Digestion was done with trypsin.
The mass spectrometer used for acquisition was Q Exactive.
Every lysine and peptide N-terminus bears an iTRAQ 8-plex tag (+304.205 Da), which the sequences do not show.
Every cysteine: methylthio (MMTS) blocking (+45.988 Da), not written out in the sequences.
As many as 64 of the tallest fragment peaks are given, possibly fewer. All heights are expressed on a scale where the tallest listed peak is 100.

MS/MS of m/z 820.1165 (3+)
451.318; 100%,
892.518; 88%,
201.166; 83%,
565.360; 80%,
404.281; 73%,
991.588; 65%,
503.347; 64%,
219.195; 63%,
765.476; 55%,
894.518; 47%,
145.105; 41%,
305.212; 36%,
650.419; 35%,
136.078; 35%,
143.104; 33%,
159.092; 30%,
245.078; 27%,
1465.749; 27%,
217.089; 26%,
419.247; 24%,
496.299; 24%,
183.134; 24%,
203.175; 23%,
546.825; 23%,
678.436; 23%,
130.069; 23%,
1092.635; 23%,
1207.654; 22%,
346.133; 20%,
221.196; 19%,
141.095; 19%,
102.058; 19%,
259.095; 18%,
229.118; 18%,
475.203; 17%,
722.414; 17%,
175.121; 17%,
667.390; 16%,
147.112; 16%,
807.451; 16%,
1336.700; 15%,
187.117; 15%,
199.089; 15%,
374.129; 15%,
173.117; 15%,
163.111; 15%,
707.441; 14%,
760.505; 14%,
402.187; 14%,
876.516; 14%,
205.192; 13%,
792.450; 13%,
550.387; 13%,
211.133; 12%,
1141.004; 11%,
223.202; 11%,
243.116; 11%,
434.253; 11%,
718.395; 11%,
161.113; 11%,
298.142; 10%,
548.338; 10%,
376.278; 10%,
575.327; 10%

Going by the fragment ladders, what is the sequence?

The precursor sits at m/z 820.1165 with charge 3+, so the neutral mass is 2457.328 Da.

y ladder (C-terminus first), start = water + proton (19.018):
y1 451.318: +432.300 = K(+304.21)
y2 565.360: +114.042 = N
y3 678.436: +113.076 = L/I
y4 765.476: +87.040 = S
y5 894.518: +129.042 = E
Going from the last y ion to the whole peptide (MH+): 1563.82 = a gap of unknown composition

Take a proton (1.007) as the start and read the b series from the N-terminus:
b1 404.281: +403.274 = V with the terminal +304.21
b2 503.347: +99.066 = V
b3 650.419: +147.072 = F
b4 707.441: +57.022 = G
b6 892.518: +185.077 = a gap consistent with A + N, or G + Q
b7 991.588: +99.070 = V
b8 1092.635: +101.047 = T
b9 1207.654: +115.019 = D
b10 1336.700: +129.046 = E
b11 1465.749: +129.049 = E

Across the two ladders, b 1465.749 to the complement of y 894.518: 99.08 = V

What the steps support is VVFG<185.077>VTDEEVESLNK; they leave the rest open. L = Leu or Ile.

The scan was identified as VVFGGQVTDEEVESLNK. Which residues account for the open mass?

185.077 = GQ (calculated 185.080)
Whole peptide: calculated 2457.321 Da, measured 2457.328.

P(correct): 0.99
Peak labels:
- 451.318: y1
- 565.360: y2
- 678.436: y3
- 765.476: y4
- 894.518: y5
- 404.281: b1
- 503.347: b2
- 650.419: b3
- 707.441: b4
- 892.518: b6
- 991.588: b7
- 1092.635: b8
- 1207.654: b9
- 1336.700: b10
- 1465.749: b11
- 548.338: y2-NH3
- 876.516: y5-H2O
- 229.118: int. EV
- 245.078: int. DE
- 305.212: cleaved tag